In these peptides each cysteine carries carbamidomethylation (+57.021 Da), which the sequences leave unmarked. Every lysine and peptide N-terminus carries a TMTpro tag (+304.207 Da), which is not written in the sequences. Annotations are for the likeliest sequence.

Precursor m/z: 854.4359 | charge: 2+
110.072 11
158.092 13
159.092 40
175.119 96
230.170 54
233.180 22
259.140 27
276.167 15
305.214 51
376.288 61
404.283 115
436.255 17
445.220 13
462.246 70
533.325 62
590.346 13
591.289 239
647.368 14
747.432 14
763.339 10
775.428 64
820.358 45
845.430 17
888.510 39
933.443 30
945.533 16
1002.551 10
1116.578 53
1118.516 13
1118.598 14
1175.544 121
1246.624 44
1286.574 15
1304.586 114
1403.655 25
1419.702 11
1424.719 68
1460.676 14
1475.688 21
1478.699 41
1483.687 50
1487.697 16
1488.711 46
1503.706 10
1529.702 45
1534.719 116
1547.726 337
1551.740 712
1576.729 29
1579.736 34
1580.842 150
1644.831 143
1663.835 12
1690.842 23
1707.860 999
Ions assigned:
y1-NH3 158.092
immonium W 159.092
y1 175.119
y2-NH3 259.140
y2 276.167
cleaved tag 305.214
a1 376.288
b1 404.283
y3-NH3 445.220
y3 462.246
b2 533.325
b3 590.346
y4 591.289
b4 647.368
a5 747.432
y6 763.339
b5 775.428
y7 820.358
p-H2O 2+ 845.430
b6 888.510
y8 933.443
b7 945.533
b8 1002.551
y10 1118.516
y11 1175.544
b10 1246.624
y12-H2O 1286.574
y12 1304.586
p 1707.860
Call: VEGGQLGGDEWTR, 99%
PTMs: only the fixed ones | Theoretical neutral mass: 1706.8549 Da | Backbone bonds with an ion: 12 of 12 | Source protein: SHC-transforming protein 1 (SHC1, A0A9F2RD15) | Species: Python bivittatus | Measured neutral mass: 1706.857 Da

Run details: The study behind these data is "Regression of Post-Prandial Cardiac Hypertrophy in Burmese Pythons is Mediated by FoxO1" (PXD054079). The sample is from Python bivittatus. enzyme=trypsin. Recorded on Q Exactive HF-X. Where isotope peaks gave a fragment's charge, it was converted to its singly charged m/z.